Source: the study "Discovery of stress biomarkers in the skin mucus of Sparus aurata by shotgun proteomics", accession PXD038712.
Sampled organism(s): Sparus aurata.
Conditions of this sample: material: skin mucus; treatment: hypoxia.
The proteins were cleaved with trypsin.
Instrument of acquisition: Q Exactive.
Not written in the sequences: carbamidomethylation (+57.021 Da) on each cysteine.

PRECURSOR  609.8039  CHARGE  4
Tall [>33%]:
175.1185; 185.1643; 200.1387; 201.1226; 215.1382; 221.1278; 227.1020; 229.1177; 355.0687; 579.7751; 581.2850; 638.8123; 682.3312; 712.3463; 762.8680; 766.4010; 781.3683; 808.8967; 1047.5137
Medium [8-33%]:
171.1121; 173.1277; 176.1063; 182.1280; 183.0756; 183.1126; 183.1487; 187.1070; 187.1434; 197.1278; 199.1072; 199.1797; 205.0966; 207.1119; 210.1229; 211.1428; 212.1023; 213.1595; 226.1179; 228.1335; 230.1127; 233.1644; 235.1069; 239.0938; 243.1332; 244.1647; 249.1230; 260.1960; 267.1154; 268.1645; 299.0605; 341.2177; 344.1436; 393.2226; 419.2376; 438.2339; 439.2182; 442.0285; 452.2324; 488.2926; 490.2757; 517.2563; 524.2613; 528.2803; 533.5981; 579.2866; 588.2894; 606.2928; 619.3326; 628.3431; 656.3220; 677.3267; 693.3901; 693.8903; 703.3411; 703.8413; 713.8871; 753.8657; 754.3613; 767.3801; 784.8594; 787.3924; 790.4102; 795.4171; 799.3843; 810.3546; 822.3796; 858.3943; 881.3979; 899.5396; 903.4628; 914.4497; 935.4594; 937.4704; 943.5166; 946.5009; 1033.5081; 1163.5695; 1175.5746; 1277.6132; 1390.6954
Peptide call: QVLDLDDLTFTQGSHFMANKR
Assignment confidence: near certain
PTMs: none
Elemental formula: C106H166N30O34S
Error: -1.6 ppm
Explained intensity: 33%
Residues whose order the peaks leave open: Q1-V2, D4-D7, G13-S14, A18-K20
Explained peaks:
638.8123,y11++
712.3463,y12++
175.1185,y1
762.8680,y13++
1047.5137,y9
579.7751,y10-NH3++
766.4010,y6
781.3683,b7-H2O
200.1387,a2
524.2613,y9++
228.1335,b2
619.3326,y5
799.3843,b7
903.4628,y7
579.2866,y10-H2O++
754.3613,y13-NH3++
588.2894,y10++
341.2177,b3
1175.5746,y10
488.2926,y4
344.1436,internal DLD
753.8657,y13-H2O++
439.2182,b4-NH3
703.3411,y12-H2O++
438.2339,b4-H2O
452.2324,y7++
210.1229,b2-H2O